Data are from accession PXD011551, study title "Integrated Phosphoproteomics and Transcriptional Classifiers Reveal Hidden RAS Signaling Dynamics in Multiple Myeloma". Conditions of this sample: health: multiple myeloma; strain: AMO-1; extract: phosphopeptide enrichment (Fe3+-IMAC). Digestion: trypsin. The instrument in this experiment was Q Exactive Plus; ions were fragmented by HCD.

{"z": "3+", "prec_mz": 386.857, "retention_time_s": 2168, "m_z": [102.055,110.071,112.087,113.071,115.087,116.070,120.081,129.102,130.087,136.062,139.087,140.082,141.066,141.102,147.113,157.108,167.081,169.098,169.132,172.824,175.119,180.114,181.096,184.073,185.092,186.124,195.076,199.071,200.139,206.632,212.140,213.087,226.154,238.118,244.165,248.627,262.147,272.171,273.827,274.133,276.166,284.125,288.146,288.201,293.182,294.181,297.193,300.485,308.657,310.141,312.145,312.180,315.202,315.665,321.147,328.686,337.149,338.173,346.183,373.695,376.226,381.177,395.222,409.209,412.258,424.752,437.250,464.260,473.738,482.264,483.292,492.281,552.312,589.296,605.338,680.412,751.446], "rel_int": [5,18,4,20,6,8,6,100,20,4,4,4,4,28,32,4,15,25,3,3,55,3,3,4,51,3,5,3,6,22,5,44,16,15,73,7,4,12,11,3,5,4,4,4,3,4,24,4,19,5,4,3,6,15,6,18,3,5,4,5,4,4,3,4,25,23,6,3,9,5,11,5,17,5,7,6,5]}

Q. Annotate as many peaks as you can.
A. 147.113 = y1 +K, 244.165 = y2 +P, 315.202 = y3 +A, 412.258 = y4 +P, 206.632 = y4^2, 483.292 = y5 +A, 473.738 = y9^2, 213.087 = b2 +PD, 310.141 = b3 +P, 381.177 = b4 +A, 129.102 = y1-18, 130.087 = y1-17, 226.154 = y2-18, 297.193 = y3-18, 552.312 = y6-98, 680.412 = y7-98, 751.446 = y8-98, 376.226 = y8-98^2, 424.752 = y9-98^2, 482.264 = y10-98^2, 195.076 = b2-18, 373.695 = b8-98^2, 409.209 = b9-98^2, 185.092 = a2, 141.102 = internal-PA-28, 169.098 = internal-PA, 200.139 = internal-AK, 284.125 = internal-DPA

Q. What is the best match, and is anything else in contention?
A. PDPAKS[Phospho]APAPK
How sure: 99%

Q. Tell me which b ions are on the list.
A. b2, b3 and b4.

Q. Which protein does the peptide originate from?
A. Histone H2B type 1-H (H2BC9, Q93079), residues 2 to 12 (not unique: other genes encoding it, 2).

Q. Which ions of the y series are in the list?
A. y1, y2, y3, y4, y5 and y9.